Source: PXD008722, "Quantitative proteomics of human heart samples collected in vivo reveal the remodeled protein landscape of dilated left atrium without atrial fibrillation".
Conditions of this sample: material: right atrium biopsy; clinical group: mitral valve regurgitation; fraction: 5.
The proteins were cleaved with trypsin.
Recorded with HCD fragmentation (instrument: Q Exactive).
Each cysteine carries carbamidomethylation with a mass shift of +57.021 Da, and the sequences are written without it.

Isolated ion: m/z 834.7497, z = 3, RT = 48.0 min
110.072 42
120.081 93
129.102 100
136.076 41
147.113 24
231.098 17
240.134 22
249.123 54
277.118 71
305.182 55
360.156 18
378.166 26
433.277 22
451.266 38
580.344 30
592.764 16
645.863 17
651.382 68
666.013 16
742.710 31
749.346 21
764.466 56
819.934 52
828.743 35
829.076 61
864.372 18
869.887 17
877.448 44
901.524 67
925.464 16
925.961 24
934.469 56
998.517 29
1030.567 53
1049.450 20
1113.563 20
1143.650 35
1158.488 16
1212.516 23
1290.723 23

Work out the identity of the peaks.
147.113 y1 +K | 305.182 y3 +GT | 433.277 y4 +K | 580.344 y5 +F | 651.382 y6 +A | 764.466 y7 +L | 901.524 y8 +H | 451.266 y8++ | 1030.567 y9 +E | 1143.650 y10 +L | 1290.723 y11 +F | 645.863 y11++ | 819.934 y15++ | 877.448 y16++ +N[Deamidated] | 934.469 y17++ +N | 998.517 y18++ +K | 1113.563 y20++ +TE | 742.710 y20+++ | 277.118 b2 +FE | 378.166 b3 +T | 749.346 b6 +EKN | 864.372 b7 +N[Deamidated] | 1049.450 b10 +GAG | 1212.516 b11 +Y | 869.887 b15++ | 129.102 y1-H2O | 925.464 y17-H2O++ | 925.961 y17-NH3++ | 360.156 b3-H2O | 249.123 a2 | 828.743 parent-H2O+++ | 829.076 parent-NH3+++ | 231.098 int(ET) | 110.072 H immonium | 120.081 F immonium | 136.076 Y immonium

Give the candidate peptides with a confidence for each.
FETEKNN[Deamidated]GAGYFLEHLAFKGTK, 99%